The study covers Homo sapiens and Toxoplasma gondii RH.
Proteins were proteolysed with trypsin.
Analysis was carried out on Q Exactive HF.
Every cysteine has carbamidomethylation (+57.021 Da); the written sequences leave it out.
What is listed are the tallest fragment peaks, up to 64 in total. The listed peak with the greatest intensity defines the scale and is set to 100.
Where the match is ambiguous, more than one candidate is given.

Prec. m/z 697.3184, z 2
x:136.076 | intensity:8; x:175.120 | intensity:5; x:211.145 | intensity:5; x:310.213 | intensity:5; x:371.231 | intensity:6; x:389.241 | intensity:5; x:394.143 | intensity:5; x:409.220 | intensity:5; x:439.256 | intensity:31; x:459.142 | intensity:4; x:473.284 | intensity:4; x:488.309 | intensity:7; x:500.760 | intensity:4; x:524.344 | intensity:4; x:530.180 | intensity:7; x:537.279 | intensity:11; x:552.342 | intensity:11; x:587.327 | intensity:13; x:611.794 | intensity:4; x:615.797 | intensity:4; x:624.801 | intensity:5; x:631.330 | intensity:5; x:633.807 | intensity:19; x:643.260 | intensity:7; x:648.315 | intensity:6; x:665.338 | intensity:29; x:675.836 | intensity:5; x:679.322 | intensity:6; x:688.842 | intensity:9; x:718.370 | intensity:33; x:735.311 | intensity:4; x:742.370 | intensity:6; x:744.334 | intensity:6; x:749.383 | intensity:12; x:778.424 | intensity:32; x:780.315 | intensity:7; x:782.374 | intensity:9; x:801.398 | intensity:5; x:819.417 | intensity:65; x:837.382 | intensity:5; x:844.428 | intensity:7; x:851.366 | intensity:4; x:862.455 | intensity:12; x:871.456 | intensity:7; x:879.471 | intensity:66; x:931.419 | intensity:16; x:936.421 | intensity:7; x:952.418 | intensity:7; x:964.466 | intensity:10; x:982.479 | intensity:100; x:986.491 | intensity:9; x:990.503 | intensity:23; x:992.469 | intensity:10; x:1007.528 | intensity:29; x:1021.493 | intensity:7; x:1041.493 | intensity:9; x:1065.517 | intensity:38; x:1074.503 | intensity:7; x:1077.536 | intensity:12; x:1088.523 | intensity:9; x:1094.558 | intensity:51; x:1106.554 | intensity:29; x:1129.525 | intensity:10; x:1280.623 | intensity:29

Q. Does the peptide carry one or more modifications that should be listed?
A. Yes. Reportable: oxidation on M3.

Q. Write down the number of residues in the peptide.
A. Its length is 11 residues.

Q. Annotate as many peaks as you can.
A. 136.076 immonium Y, 175.120 y1, 394.143 b3-H2O, 473.284 y4, 587.327 y5, 718.370 y6, 801.398 y7-H2O, 819.417 y7, 964.466 y8-H2O, 982.479 y8, 1065.517 y9-CH4SO, 1129.525 y9

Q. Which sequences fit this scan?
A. YTM[Oxidation]YTMNLNAR
ID confidence: confident, 99%
Other possibilities: -

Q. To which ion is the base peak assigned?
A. Assignment for m/z 982.479: y8, i.e. the last 8 residues (YTMNLNAR), charge 1+.

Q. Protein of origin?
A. SAG-related sequence SRS59K (BN1205_000377, V4Z2X6, Toxoplasma gondii), residues 508 to 518 (not unique: other genes encoding it, 2).